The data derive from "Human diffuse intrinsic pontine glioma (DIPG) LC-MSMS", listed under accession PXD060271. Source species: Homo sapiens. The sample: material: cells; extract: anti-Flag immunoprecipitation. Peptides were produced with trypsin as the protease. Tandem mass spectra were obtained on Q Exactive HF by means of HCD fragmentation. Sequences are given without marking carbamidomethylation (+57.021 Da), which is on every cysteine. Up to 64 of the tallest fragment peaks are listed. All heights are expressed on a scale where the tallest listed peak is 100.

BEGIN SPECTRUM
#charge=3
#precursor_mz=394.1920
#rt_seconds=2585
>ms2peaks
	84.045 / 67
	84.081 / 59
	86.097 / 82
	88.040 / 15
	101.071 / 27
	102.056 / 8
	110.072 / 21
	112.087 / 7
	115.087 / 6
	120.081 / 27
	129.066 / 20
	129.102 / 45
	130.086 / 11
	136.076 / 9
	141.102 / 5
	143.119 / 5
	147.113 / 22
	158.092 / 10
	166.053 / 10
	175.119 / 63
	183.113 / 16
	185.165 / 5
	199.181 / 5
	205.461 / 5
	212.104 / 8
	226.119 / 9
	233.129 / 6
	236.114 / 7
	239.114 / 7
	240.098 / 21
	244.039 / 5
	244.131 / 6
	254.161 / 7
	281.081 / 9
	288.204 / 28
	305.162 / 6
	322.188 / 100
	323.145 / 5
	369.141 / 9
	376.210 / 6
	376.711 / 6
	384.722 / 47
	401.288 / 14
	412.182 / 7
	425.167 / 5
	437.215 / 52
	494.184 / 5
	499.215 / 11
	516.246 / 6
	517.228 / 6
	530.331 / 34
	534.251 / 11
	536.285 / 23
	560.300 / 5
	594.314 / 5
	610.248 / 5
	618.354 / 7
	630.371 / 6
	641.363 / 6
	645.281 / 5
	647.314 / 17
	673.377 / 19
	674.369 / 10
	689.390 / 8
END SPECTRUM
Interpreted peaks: 175.119 = y1 +R | 322.188 = y2 +F | 437.215 = y3 +D | 536.285 = y4 +V | 244.131 = b2 +DK | 517.228 = b5 +DGT | 645.281 = b6 +Q | 323.145 = b6 2+ | 158.092 = y1-NH3 | 305.162 = y2-NH3 | 647.314 = y5-NH3 | 226.119 = b2-H2O | 499.215 = b5-H2O | 88.040 = a1 | 84.045 = imm Q-NH3 | 84.081 = imm K-NH3 | 101.071 = imm Q | 112.087 = imm R-NH3 | 120.081 = imm F
Peptide matches: {"DKDGTQVDFR": 0.98}
Modified residues: none
Formula: C49H77N15O19
Monoisotopic mass: 1179.5520 Da
Precursor mass error: +1.8 ppm
Share of listed intensity explained: 47%
Bond coverage: 6 of 9
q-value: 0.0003
Protein's organism: Homo sapiens
Neutral mass: 1179.554 Da
Stretches of unproven order: D1-K2, D3-T5